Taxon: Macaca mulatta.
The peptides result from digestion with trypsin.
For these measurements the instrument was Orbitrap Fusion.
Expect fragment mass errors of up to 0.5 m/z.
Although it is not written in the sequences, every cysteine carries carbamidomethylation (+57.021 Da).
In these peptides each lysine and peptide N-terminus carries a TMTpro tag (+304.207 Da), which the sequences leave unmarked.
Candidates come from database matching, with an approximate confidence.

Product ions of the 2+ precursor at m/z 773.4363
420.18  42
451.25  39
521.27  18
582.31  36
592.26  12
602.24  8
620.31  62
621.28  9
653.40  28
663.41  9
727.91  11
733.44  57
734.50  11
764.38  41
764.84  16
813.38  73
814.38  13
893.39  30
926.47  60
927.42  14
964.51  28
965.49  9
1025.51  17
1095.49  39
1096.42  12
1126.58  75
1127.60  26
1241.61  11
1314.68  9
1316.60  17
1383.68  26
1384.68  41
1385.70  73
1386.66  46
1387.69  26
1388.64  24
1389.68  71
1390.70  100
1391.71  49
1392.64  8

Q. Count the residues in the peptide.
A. 8 residues.

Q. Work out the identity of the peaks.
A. 451.25 (y1 +K), 582.31 (y2 +M), 653.40 (y3 +A), 813.38 (y4 +C), 926.47 (y5 +I), 1025.51 (y6 +V), 1126.58 (y7 +T), 420.18 (b1 +D), 521.27 (b2 +T), 620.31 (b3 +V), 733.44 (b4 +I), 893.39 (b5 +C), 964.51 (b6 +A), 1095.49 (b7 +M), 602.24 (b3-H2O), 592.26 (a3), 764.38 (precursor-H2O++), 621.28 (b3 isotope), 734.50 (b4 isotope), 814.38 (y4 isotope), 927.42 (y5 isotope), 965.49 (b6 isotope), 1096.42 (b7 isotope), 1127.60 (y7 isotope)

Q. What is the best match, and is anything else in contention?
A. DTVICAMK
P(correct): 0.99

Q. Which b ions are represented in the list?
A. b1, b2, b3, b4, b5, b6 and b7.

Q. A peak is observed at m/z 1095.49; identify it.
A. What appears at m/z 1095.49 is b7, namely the first 7 residues (DTVICAM), charge 1+.